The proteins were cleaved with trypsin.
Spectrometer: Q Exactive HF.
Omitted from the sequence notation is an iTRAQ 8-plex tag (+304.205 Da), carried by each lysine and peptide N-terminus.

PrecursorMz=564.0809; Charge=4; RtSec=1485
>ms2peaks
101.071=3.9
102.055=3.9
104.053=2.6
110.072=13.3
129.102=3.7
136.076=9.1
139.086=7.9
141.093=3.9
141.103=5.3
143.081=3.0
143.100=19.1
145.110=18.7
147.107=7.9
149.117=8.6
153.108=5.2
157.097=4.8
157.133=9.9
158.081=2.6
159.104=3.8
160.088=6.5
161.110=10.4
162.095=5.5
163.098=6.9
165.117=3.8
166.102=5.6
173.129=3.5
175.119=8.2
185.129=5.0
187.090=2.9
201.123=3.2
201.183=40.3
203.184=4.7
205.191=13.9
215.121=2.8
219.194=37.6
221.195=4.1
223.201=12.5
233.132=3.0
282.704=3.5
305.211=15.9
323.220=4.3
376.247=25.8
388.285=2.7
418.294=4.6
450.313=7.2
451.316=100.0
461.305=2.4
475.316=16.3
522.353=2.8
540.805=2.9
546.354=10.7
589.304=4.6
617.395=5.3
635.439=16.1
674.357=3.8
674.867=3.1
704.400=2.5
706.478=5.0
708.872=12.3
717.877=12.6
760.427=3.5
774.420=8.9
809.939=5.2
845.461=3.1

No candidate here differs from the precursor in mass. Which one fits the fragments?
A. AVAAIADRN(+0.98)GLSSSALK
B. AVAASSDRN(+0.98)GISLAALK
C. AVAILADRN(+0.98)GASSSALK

The answer is B.

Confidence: probable
Fragment matches: 451.316 is y1 | 282.704 is y2++ | 635.439 is y3 | 706.478 is y4 | 376.247 is b1 | 475.316 is b2 | 546.354 is b3 | 617.395 is b4 | 589.304 is b9++ | 674.357 is b11++ | 717.877 is b12++ | 774.420 is b13++ | 809.939 is b14++ | 845.461 is b15++ | 708.872 is b12-H2O++ | 305.211 is tag ion